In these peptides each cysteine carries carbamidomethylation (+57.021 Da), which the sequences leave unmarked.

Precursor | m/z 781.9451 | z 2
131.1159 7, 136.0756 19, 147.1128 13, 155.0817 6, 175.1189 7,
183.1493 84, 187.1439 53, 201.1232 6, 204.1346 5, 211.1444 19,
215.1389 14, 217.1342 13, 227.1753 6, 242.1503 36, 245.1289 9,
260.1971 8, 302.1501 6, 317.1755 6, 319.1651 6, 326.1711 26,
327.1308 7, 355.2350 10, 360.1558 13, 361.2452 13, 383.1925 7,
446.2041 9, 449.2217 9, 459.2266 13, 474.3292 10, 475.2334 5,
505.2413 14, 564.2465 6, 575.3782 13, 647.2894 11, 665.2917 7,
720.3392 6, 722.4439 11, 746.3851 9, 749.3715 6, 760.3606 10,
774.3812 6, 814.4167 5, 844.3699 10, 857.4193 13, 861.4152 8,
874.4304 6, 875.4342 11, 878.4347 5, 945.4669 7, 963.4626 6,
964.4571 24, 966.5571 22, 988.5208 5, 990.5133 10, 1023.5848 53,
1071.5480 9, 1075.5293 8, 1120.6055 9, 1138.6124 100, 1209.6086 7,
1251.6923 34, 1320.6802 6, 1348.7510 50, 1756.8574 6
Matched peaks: 147.1128 y1 | 260.1971 y2 | 361.2452 y3 | 474.3292 y4 | 575.3782 y5 | 722.4439 y6 | 966.5571 y8 | 1023.5848 y9 | 1138.6124 y10 | 1251.6923 y11 | 1348.7510 y12 | 215.1389 b2 | 988.5208 b9 | 1120.6055 y10-H2O | 1071.5480 b10-H2O | 187.1439 a2 | 155.0817 GP internal | 183.1493 IP-CO internal | 211.1444 IP internal | 217.1342 PF-CO internal | 245.1289 PF internal | 302.1501 GPF internal | 326.1711 PID internal | 383.1925 PIDG internal | 449.2217 GPFF internal
Plausible peptides:
* TIPIDGPFFTITLK [very strong, 99%]
Modifications: none
Error: +0.0 ppm
Matched intensity: 62%
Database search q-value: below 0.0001
From protein: Aldehyde dehydrogenase domain-containing protein (g.25800, A0A1B6FFT3)
Neutral mass: 1561.876 Da

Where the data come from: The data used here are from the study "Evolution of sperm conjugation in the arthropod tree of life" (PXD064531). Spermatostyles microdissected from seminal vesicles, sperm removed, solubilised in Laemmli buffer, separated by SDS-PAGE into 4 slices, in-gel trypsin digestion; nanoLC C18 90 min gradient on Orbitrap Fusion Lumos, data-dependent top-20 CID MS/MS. Experimental condition: organism: Cuerna striata; material: spermatostyles (pooled from several males); extract: SDS-PAGE gel slice, in-gel tryptic digest; fraction: gel slice 3. Protein digestion was performed with trypsin. Instrument of acquisition: Orbitrap Fusion Lumos.